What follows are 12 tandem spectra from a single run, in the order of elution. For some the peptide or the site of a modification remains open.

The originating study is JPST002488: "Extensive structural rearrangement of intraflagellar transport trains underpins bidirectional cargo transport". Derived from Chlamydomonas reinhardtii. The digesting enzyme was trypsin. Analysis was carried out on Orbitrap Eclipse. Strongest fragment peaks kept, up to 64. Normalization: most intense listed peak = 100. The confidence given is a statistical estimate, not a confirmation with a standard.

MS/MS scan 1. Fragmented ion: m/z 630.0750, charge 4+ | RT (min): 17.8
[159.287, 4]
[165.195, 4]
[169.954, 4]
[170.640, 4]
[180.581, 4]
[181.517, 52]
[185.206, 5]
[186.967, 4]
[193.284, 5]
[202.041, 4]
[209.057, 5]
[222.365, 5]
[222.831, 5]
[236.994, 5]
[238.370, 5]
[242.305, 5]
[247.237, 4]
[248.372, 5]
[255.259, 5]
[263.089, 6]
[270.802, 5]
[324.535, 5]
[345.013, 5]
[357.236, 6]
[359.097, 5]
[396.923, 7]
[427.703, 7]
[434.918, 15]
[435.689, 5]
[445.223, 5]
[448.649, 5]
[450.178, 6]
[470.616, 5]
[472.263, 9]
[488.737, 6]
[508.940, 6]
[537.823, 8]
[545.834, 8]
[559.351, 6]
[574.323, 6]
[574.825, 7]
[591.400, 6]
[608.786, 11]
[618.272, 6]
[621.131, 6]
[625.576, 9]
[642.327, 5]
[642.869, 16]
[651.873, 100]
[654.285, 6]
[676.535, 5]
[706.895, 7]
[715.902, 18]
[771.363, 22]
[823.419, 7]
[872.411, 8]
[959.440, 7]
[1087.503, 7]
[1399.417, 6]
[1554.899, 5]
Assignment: EADREAVTSQQPDLQPPRRPAR
Assignment confidence: probable, 90%
Mods: none; Calculated monoisotopic mass: 2516.2844 Da; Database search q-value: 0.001; Protein's organism: Chlamydomonas reinhardtii
Fragment assignments: {"b8-H2O++": 427.703, "y11+++": 434.918, "y9++": 545.834, "precursor-H2O++++": 625.576, "y11-H2O++": 642.869, "y11++": 651.873, "b6-H2O": 654.285, "y12-H2O++": 706.895, "y12++": 715.902, "b7": 771.363, "b8": 872.411, "b9": 959.440, "b10": 1087.503}

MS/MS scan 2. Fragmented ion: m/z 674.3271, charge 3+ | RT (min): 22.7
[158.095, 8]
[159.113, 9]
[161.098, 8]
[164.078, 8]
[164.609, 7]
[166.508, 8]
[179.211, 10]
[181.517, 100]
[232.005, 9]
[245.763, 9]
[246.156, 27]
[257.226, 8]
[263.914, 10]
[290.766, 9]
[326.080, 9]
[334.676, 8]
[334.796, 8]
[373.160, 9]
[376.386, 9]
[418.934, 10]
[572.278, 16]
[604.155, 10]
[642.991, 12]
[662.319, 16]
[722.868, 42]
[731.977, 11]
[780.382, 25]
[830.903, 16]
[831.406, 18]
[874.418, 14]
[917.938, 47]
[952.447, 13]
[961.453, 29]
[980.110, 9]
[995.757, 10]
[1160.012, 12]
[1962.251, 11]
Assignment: VSSSTDFGRPTGTGVGGPDAR
Assignment confidence: probable, 90%
Mods: none; Calculated monoisotopic mass: 2019.9610 Da; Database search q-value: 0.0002; Protein's organism: Chlamydomonas reinhardtii
Fragment assignments: {"a2": 159.113, "y2": 246.156, "y6": 572.278, "y15++": 722.868, "y16++": 780.382, "b18++": 830.903, "b18++ iso1": 831.406, "y18++": 874.418, "y19++": 917.938, "y20-H2O++": 952.447, "y20++": 961.453}

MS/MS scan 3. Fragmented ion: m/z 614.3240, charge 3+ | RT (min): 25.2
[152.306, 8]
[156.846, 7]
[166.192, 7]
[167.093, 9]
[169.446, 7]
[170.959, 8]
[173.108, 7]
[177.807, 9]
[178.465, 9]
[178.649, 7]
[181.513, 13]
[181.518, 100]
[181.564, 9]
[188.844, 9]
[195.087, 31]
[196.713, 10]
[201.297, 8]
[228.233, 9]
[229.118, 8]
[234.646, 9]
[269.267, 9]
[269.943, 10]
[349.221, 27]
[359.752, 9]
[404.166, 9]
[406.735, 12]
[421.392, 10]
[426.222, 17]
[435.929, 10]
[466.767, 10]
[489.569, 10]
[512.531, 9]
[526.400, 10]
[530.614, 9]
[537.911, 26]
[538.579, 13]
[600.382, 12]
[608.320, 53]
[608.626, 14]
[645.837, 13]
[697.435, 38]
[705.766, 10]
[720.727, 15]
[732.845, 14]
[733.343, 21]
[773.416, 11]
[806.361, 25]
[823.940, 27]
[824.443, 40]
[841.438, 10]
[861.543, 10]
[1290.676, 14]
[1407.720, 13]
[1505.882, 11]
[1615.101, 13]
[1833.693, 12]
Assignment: GHTAALSLYDDPPKTVR
Assignment confidence: probable, 90%
Mods: none; Calculated monoisotopic mass: 1839.9479 Da; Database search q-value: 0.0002; Protein's organism: Chlamydomonas reinhardtii
Fragment assignments: {"a2": 167.093, "b2": 195.087, "y6++": 349.221, "y7++": 406.735, "y5": 600.382, "precursor-H2O+++": 608.320, "y11++": 645.837, "y6": 697.435, "y14++": 773.416, "y15++": 823.940, "y15++ iso1": 824.443, "y11": 1290.676}

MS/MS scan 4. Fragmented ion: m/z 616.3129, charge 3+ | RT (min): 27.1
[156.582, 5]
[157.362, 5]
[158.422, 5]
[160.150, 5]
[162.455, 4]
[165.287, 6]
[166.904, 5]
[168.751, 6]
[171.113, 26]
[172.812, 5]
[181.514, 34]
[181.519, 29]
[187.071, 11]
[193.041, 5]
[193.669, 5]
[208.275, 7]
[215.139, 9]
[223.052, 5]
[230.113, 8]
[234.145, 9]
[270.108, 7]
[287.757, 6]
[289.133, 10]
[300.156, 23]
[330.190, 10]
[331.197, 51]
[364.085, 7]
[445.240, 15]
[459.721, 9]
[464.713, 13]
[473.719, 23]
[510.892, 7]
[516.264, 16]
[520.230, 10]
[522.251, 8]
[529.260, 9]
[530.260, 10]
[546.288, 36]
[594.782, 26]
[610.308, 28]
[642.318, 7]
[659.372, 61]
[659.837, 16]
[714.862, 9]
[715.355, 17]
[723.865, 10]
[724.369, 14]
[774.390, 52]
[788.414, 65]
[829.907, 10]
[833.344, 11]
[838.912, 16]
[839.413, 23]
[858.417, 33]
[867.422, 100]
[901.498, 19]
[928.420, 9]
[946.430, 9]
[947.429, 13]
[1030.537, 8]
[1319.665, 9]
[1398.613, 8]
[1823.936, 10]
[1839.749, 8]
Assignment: LGETQC[+57.0215]KELELTNPSK
Assignment confidence: secure, 99%
Mods: carbamidomethylation on C6; Calculated monoisotopic mass: 1845.9142 Da; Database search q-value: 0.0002; Protein's organism: Chlamydomonas reinhardtii
Fragment assignments: {"b2": 171.113, "int. GE": 187.071, "int. LT": 215.139, "int. TQ": 230.113, "y2": 234.145, "int. C[+57.0215]K": 289.133, "b3": 300.156, "y6++": 330.190, "y3": 331.197, "y4": 445.240, "b8-H2O++": 464.713, "b8++": 473.719, "b5": 529.260, "b9++": 530.260, "y5": 546.288, "b10++": 594.782, "precursor-H2O+++": 610.308, "b11-H2O++": 642.318, "y6": 659.372, "y11++": 659.837, "y12-H2O++": 714.862, "y12-NH3++": 715.355, "y12++": 723.865, "y12++ iso1": 724.369, "y13++": 774.390, "y7": 788.414, "y14-H2O++": 829.907, "y14++": 838.912, "y14++ iso1": 839.413, "y15-H2O++": 858.417, "y15++": 867.422, "y8": 901.498, "b8-H2O": 928.420, "b8": 946.430, "y9": 1030.537}

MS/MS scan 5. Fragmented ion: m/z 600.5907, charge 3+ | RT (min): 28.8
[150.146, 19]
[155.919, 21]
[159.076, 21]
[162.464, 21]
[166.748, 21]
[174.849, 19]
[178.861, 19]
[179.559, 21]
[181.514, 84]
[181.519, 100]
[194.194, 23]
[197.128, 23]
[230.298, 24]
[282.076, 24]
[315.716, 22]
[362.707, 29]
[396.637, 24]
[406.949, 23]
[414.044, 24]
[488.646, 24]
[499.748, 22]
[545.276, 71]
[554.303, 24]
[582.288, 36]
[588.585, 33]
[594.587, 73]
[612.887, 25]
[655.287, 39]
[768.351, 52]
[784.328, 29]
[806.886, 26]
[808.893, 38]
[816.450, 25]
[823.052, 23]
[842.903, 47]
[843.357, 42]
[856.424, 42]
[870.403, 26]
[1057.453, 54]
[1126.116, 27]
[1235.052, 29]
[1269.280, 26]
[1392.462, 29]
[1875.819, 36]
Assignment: EHGAM[+15.9949]LEM[+15.9949]TGEYSNAK
Assignment confidence: probable, 90%
Mods: oxidation on M5 and oxidation on M8; Calculated monoisotopic mass: 1798.7502 Da; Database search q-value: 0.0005; Protein's organism: Chlamydomonas reinhardtii
Fragment assignments: {"y5": 582.288, "precursor-H2O+++": 594.587, "b6": 655.287, "y7": 768.351, "b7": 784.328}

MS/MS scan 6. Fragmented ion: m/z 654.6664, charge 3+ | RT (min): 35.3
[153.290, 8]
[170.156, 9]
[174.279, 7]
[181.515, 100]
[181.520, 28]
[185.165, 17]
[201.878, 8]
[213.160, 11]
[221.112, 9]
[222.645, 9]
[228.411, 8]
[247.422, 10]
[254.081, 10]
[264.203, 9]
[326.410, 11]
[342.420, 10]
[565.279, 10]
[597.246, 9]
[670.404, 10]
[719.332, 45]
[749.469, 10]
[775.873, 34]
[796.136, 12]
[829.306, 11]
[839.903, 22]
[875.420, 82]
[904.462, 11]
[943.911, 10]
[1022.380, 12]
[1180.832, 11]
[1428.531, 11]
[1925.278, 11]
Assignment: LVAGAIGPSC[+57.0215]AAREDAFTR
Assignment confidence: uncertain, 60%
Fragment assignments: {"a2": 185.165, "b2": 213.160, "y13++": 719.332, "y14++": 775.873, "y16++": 839.903, "y17++": 875.420}

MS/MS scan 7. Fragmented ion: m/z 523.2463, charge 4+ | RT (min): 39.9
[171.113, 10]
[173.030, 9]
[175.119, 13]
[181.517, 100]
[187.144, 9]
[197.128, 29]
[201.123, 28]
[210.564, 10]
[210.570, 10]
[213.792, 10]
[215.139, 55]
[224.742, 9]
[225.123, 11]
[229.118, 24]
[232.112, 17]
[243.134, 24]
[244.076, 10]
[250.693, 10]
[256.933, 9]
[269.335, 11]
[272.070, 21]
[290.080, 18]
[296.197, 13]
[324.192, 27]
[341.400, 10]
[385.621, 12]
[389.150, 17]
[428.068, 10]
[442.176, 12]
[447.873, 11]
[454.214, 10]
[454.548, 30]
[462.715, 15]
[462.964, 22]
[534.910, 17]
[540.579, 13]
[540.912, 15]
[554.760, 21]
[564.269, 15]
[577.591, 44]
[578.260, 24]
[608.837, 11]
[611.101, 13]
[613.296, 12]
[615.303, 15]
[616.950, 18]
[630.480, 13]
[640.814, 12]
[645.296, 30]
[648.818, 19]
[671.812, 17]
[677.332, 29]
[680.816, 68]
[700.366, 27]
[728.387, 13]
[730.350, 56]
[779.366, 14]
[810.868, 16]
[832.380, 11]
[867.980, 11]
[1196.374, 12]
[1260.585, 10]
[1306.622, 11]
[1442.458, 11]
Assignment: ELVEC[+57.0215]VAYC[+57.0215]HTLGVM[+15.9949]HR
Assignment confidence: probable, 90%
Mods: carbamidomethylation on C5, carbamidomethylation on C9 and oxidation on M15; Calculated monoisotopic mass: 2088.9543 Da; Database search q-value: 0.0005; Protein's organism: Chlamydomonas reinhardtii
Fragment assignments: {"y1": 175.119, "a2": 215.139, "b2-H2O": 225.123, "b2": 243.134, "b3-H2O": 324.192, "int. VEC[+57.0215]": 389.150, "y11+++": 454.214, "y15++++": 462.715, "y15++++ iso1": 462.964, "y13+++": 540.579, "y13+++ iso1": 540.912, "y9-H2O++": 554.760, "y10-CH4SO++": 613.296, "y5": 615.303, "y10++": 645.296, "y11-CH4SO++": 648.818, "y11-H2O++": 671.812, "y11++": 680.816, "y6": 728.387, "b6": 730.350}

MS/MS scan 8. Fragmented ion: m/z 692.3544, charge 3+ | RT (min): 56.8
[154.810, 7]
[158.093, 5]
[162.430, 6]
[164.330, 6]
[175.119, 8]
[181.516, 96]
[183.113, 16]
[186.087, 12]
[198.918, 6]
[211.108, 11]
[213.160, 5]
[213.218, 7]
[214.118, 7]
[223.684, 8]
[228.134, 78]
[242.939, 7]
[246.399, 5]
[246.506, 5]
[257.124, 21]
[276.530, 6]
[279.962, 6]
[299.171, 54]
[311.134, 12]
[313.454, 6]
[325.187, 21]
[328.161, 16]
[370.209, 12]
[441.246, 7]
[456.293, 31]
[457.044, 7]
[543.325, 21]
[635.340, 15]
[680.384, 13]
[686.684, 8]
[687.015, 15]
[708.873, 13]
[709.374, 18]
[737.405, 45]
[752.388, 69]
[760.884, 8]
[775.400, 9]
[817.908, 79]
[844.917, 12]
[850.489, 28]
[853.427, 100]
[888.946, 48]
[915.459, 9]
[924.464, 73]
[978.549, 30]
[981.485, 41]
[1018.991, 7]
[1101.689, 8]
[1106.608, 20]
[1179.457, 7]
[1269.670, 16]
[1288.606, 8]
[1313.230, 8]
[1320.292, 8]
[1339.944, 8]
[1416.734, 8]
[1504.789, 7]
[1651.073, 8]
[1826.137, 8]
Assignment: INAAAMSFYQQLGHSPLAR
Assignment confidence: secure, 99%
Mods: none; Calculated monoisotopic mass: 2074.0418 Da; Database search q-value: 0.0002; Protein's organism: Chlamydomonas reinhardtii
Fragment assignments: {"y1-NH3": 158.093, "y1": 175.119, "int. NA": 186.087, "b2-NH3": 211.108, "int. AAA": 214.118, "b2": 228.134, "int. QQ": 257.124, "b3": 299.171, "int. NAAA": 328.161, "b4": 370.209, "b5": 441.246, "y4": 456.293, "y5": 543.325, "y11++": 635.340, "y6": 680.384, "precursor-NH3+++": 686.684, "precursor-NH3+++ iso1": 687.015, "y12++": 708.873, "y12++ iso1": 709.374, "y7": 737.405, "y13++": 752.388, "y14++": 817.908, "y15-NH3++": 844.917, "y8": 850.489, "y15++": 853.427, "y16++": 888.946, "b17++": 915.459, "y17++": 924.464, "y9": 978.549, "y18++": 981.485, "y10": 1106.608, "y11": 1269.670, "y12": 1416.734}

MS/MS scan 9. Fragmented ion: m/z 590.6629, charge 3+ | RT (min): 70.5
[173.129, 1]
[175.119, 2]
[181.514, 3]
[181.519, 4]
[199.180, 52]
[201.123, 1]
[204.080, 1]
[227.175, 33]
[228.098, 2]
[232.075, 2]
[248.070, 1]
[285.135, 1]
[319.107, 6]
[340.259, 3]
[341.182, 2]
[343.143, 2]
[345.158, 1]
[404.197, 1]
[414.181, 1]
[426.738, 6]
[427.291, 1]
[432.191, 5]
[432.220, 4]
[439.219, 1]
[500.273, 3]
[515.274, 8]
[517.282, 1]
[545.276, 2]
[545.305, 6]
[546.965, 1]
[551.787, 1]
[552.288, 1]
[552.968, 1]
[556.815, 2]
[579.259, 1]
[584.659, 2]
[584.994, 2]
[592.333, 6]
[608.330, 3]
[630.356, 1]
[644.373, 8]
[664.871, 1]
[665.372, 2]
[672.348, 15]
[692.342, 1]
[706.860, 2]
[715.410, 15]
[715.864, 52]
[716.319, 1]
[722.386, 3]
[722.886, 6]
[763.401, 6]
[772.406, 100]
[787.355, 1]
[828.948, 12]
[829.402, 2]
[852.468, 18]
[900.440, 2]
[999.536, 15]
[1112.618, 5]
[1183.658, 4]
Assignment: LLLSC[+57.0215]ALFHAVLQER
Assignment confidence: secure, 99%
Mods: carbamidomethylation on C5; Calculated monoisotopic mass: 1768.9658 Da; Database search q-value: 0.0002; Protein's organism: Chlamydomonas reinhardtii
Fragment assignments: {"int. LS-CO": 173.129, "y1": 175.119, "a2": 199.180, "int. LS": 201.123, "int. C[+57.0215]A-CO": 204.080, "b2": 227.175, "int. C[+57.0215]A": 232.075, "int. SC[+57.0215]": 248.070, "int. FH": 285.135, "int. SC[+57.0215]A": 319.107, "b3": 340.259, "int. C[+57.0215]AL": 345.158, "y7++": 426.738, "b4": 427.291, "int. LSC[+57.0215]A": 432.191, "y3": 432.220, "y8++": 500.273, "y13+++": 515.274, "y4": 545.305, "y14+++": 552.968, "y9++": 556.815, "precursor-H2O+++": 584.659, "precursor-H2O+++ iso1": 584.994, "y10++": 592.333, "y5": 644.373, "y11++": 672.348, "y12-H2O++": 706.860, "y6": 715.410, "y12++": 715.864, "y13-H2O++": 763.401, "y13++": 772.406, "y14++": 828.948, "y7": 852.468, "y8": 999.536, "y9": 1112.618, "y10": 1183.658}

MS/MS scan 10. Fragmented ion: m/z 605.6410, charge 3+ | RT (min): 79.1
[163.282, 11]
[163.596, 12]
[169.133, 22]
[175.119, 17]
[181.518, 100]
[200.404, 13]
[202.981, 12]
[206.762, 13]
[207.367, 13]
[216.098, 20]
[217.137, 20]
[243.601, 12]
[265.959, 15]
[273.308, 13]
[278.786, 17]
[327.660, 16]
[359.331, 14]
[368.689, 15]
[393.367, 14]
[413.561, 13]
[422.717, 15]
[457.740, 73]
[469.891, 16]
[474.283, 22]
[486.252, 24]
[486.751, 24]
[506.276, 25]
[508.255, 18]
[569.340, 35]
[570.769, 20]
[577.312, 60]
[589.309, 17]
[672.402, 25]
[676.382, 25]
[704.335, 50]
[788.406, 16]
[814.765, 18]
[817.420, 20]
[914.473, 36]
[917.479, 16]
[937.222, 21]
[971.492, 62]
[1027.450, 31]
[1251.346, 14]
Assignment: LMSQAELAGPLDDWLR
Assignment confidence: probable, 90%
Mods: none; Calculated monoisotopic mass: 1813.9033 Da; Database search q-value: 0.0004; Protein's organism: Chlamydomonas reinhardtii
Fragment assignments: {"y1": 175.119, "a2": 217.137, "y7++": 457.740, "y3": 474.283, "y8++": 486.252, "y8++ iso1": 486.751, "y4": 589.309, "y5": 704.335, "y6": 817.420, "y7": 914.473, "y8": 971.492}
Likely interfering peptide: SPQPM[+15.9949]QDINLVASLMR [z=3] - y4 506.276, y5 577.312, y6 676.382, b9 1027.450

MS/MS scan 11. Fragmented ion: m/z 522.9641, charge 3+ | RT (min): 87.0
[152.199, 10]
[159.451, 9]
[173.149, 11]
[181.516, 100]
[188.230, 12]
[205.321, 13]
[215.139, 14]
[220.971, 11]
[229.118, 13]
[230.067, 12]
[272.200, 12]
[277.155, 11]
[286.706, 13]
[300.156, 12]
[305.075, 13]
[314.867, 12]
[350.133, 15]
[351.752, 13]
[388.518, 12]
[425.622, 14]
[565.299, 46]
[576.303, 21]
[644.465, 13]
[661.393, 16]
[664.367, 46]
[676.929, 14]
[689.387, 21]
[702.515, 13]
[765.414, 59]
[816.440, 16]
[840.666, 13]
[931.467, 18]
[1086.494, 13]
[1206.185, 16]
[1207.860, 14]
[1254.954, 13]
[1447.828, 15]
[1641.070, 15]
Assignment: IYEGLLLTVGDVFK
Assignment confidence: probable, 90%
Mods: none; Calculated monoisotopic mass: 1565.8705 Da; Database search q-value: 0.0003
Fragment assignments: {"b2": 277.155, "int. EGL": 300.156, "int. YEG": 350.133, "y5": 565.299, "b5": 576.303, "a6": 661.393, "y6": 664.367, "b6": 689.387, "y7": 765.414}

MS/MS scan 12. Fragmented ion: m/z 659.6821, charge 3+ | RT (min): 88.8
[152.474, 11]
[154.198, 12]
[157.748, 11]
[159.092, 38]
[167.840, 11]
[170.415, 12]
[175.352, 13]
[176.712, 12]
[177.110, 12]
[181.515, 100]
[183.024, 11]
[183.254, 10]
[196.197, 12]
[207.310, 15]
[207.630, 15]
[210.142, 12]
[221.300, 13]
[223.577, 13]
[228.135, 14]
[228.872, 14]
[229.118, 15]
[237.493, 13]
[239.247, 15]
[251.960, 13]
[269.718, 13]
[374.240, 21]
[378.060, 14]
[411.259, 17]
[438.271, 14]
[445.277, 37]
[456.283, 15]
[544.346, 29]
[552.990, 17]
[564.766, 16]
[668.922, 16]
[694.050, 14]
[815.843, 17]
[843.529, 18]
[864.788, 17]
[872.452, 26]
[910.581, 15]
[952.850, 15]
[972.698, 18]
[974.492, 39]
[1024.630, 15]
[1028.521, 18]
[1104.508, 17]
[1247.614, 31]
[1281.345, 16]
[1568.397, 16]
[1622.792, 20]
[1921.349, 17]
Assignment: QLTLFADTLDEWVAVQK
Assignment confidence: probable, 90%
Mods: none; Calculated monoisotopic mass: 1976.0255 Da; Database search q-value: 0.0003; Protein's organism: Chlamydomonas reinhardtii
Fragment assignments: {"imm. W": 159.092, "y3": 374.240, "b4-H2O": 438.271, "y4": 445.277, "b4": 456.283, "y5": 544.346, "b8-H2O": 872.452, "y8": 974.492, "b11": 1247.614}